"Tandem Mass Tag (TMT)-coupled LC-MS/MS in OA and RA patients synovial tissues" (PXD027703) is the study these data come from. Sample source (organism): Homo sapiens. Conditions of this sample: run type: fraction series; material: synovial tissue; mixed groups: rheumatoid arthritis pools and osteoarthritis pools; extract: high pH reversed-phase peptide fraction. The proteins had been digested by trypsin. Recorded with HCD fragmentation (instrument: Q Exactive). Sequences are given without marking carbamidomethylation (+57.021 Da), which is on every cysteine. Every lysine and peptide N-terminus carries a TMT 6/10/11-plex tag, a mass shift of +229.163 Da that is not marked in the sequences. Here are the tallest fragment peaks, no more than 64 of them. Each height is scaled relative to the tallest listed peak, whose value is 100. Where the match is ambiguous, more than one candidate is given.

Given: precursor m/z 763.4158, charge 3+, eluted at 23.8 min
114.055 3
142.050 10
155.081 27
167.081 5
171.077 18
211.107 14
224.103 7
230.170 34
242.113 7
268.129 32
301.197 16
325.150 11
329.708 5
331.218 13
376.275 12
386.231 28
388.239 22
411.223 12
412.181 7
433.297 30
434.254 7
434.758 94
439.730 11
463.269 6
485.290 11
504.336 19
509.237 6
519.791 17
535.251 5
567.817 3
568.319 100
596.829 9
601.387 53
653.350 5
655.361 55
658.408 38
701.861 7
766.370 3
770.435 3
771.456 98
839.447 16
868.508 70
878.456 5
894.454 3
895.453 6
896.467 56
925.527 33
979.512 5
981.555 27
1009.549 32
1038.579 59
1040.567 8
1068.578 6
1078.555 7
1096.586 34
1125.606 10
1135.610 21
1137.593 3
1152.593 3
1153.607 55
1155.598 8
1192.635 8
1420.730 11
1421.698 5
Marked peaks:
155.081: internal-GP
171.077: internal-P[Oxidation]G
211.107: internal-PP[Oxidation]
224.103: internal-GPS-H2O
230.170: whole tag
242.113: internal-GPS
268.129: internal-GPP[Oxidation]
301.197: y4^2+
325.150: internal-GPP[Oxidation]G
329.708: y5^2+
331.218: b1
376.275: y1
386.231: y6^2+
388.239: b2
412.181: internal-P[Oxidation]GPSG
433.297: y2
434.758: y7^2+
463.269: y8^2+
485.290: b3
504.336: y3
509.237: internal-PP[Oxidation]GPSG
519.791: y9^2+
535.251: internal-PP[Oxidation]GPP[Oxidation]G
568.319: y10^2+
596.829: y11^2+
601.387: y4
655.361: b5
658.408: y5
771.456: y6
839.447: b7
868.508: y7
878.456: b8-H2O
896.467: b8
925.527: y8
979.512: y20^2+
981.555: a9
1009.549: b9
1038.579: y9
1096.586: b10
1125.606: a11
1153.607: b11
1420.730: b14
Potential peptides:
- TGPP[Oxidation]GPSGISGPP[Oxidation]GPP[Oxidation]GPAGK 0.75
Neutral mass: 2287.226 Da